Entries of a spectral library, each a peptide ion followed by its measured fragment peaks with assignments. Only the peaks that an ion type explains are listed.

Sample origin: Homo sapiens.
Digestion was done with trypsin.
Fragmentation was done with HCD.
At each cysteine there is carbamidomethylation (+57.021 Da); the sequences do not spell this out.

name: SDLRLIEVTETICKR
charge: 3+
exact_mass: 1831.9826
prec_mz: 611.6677
peakList:
- [158.092, 638, "y1-NH3+"]
- [175.071, 367, "a2+"]
- [175.119, 6276, "y1+"]
- [203.065, 767, "b2+"]
- [288.666, 661, "y4++"]
- [303.213, 1071, "y2+"]
- [339.191, 804, "y5++"]
- [394.707, 887, "y6-H2O++"]
- [446.217, 766, "y3-NH3+"]
- [454.233, 1306, "y7++"]
- [463.244, 4208, "y3+"]
- [472.249, 1127, "b4+"]
- [496.358, 647, "int(LRLI)"]
- [576.328, 3057, "y4+"]
- [585.336, 1744, "b5+"]
- [605.664, 382, "prec-H2O+++"]
- [660.347, 575, "y5-NH3+"]
- [677.375, 6953, "y5+"]
- [698.419, 2683, "b6+"]
- [788.404, 1241, "y6-H2O+"]
- [799.469, 1261, "a7+"]
- [806.415, 5410, "y6+"]
- [827.459, 9999, "b7+"]
- [890.443, 364, "y7-NH3+"]
- [898.535, 686, "a8+"]
- [907.464, 5798, "y7+"]
- [926.529, 2484, "b8+"]
- [1006.535, 876, "y8+"]
- [1009.564, 890, "b9-H2O+"]
- [1027.578, 966, "b9+"]
Confidence: 99%